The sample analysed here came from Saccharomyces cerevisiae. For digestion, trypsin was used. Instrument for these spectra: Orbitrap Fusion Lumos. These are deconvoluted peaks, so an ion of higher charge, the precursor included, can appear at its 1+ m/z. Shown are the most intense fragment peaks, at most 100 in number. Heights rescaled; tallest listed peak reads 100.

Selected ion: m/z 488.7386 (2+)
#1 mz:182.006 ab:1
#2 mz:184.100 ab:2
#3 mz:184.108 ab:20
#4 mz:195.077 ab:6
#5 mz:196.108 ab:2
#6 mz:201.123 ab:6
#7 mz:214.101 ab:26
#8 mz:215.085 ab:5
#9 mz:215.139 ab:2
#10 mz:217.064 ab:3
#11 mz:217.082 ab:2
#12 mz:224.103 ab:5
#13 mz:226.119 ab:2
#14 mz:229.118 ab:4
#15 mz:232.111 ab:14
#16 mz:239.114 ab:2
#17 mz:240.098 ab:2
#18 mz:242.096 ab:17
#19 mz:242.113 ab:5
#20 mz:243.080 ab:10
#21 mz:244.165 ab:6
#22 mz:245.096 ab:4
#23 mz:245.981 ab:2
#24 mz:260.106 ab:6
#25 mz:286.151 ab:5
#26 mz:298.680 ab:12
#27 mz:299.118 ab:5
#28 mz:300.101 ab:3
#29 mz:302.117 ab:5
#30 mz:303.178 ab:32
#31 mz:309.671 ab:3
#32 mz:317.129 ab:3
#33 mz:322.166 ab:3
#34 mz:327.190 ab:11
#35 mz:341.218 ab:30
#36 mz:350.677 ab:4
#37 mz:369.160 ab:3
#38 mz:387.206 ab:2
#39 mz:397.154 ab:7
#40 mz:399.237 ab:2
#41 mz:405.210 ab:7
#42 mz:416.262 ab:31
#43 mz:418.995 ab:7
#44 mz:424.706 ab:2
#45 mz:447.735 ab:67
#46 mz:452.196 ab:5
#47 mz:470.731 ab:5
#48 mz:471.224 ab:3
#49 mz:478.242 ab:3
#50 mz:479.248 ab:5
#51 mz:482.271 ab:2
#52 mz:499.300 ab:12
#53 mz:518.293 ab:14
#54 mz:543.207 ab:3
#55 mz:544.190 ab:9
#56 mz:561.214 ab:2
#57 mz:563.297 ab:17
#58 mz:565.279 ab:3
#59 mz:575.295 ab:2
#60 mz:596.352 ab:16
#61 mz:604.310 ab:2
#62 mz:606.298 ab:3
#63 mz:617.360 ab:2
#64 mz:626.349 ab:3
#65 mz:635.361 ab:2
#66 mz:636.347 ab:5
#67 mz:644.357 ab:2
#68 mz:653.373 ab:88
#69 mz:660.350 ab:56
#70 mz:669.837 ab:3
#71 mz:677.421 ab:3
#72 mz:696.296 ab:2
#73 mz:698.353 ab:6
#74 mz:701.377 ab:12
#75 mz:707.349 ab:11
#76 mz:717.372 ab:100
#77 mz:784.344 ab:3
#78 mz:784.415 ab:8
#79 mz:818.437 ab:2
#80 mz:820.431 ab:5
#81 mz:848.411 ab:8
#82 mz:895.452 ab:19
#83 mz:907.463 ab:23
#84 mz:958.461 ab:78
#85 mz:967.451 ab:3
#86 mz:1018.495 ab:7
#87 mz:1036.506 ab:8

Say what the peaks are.
232.111 a2, 242.096 b2-H2O, 243.080 b2-NH3, 260.106 b2, 286.151 y2-NH3, 299.118 b3-H2O, 300.101 b3-NH3, 302.117 GPM(+15.99) internal, 303.178 y2, 317.129 b3, 322.166 y5-NH3++, 350.677 y6-NH3++, 397.154 b4-NH3, 399.237 y3-NH3, 416.262 y3, 424.706 y7++, 499.300 y4-CH4SO, 543.207 b5-H2O, 544.190 b5-NH3, 561.214 b5, 563.297 y4, 596.352 y5-CH4SO, 653.373 y6-CH4SO, 660.350 y5, 717.372 y6, 784.344 b7-H2O, 784.415 y7-CH4SO, 848.411 y7

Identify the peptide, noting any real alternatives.
1) QMGPM(+15.99)IQR	99%

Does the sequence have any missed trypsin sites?
The peptide contains none.

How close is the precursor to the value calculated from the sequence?
Theoretical m/z 488.7388; mass error -0.4 ppm.

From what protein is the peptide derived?
Mitochondrial protein import protein MAS5 (YDJ1, P25491), residues 173 to 180.